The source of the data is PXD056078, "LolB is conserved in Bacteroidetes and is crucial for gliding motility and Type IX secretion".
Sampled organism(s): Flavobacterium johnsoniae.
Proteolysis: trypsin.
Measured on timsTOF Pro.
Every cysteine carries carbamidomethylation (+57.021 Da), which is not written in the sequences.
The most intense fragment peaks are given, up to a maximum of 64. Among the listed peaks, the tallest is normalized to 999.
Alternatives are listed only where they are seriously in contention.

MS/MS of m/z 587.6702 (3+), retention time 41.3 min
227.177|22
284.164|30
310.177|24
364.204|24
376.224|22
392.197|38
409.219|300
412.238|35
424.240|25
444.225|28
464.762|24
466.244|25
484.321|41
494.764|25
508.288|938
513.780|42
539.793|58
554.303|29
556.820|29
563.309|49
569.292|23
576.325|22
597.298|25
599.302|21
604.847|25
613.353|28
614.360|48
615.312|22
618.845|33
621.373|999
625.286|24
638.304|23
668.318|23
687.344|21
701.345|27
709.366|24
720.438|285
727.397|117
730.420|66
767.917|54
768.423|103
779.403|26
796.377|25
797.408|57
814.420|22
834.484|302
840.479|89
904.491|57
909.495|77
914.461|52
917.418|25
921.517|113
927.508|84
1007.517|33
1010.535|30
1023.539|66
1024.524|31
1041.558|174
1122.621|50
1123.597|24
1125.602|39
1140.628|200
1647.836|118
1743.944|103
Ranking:
1. LIKEENLSNVLVFSR - high, 99%
Mods: none
Formula: C79H133N21O24
Precursor error: +3.1 ppm
Bond coverage: 10 of 14
Source protein: DEAD-box ATP-dependent RNA helicase RhpA (SAMN05444388_10243, A0A1M5ICJ9)
Position in protein: 239-253
Protein's organism: Flavobacterium johnsoniae
Measured neutral mass: 1759.989 Da
Order taken from the database: K3-E4, F13-R15
Peak assignments: 621.373 [y5], 508.288 [y4], 834.484 [y7], 409.219 [y3], 720.438 [y6], 1140.628 [b10], 1041.558 [b9], 727.397 [b6], 921.517 [y8], 840.479 [b7], 927.508 [b8], 909.495 [b8-H2O], 1023.539 [b9-H2O], 904.491 [y8-NH3], 767.917 [y13²⁺], 1122.621 [b10-H2O], 484.321 [b4], 392.197 [y3-NH3], 412.238 [b7-NH3²⁺], 618.845 [b11-NH3²⁺], 1024.524 [b9-NH3], 613.353 [b5], 1123.597 [b10-NH3], 364.204 [b6²⁺], 227.177 [b2]